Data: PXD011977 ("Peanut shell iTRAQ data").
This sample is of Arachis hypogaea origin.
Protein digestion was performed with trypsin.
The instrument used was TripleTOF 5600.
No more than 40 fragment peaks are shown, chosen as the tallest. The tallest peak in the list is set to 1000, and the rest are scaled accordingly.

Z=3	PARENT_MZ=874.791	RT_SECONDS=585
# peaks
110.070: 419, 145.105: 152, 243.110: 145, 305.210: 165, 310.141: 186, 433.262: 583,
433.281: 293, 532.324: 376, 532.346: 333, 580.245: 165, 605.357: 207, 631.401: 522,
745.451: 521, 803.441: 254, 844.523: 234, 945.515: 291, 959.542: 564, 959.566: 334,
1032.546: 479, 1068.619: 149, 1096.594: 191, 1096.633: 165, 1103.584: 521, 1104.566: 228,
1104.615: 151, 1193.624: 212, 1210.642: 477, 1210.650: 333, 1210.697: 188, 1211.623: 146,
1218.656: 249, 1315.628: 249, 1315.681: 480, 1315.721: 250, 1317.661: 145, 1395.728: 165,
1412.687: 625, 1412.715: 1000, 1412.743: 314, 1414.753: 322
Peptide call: (itraq8)-QVVNVDHNPPDASAASNQVVTR, 0.99
Chemical formula: C103[13C]7H180N35[15N]O38
Theoretical neutral mass: 2621.3464 Da
Matched intensity: 53%
Bond coverage: 12 of 21
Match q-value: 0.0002
Observed mass: 2621.351 Da
Order not fixed by the main ion series: Q1-V2, P10-D11, S16-R22
Fragment ions: y7 (803.441), y9 (945.515), y10 (1032.546), y11 (1103.584), y13 (1315.681), y14 (1412.715), b2 (532.346), b3 (631.401), b4 (745.451), b5 (844.523), b6 (959.542), b7 (1096.594), b8 (1210.650), b8-17 (1193.624), a7 (1068.619), int. NQ (243.110), int. PPD (310.141), immonium H (110.070)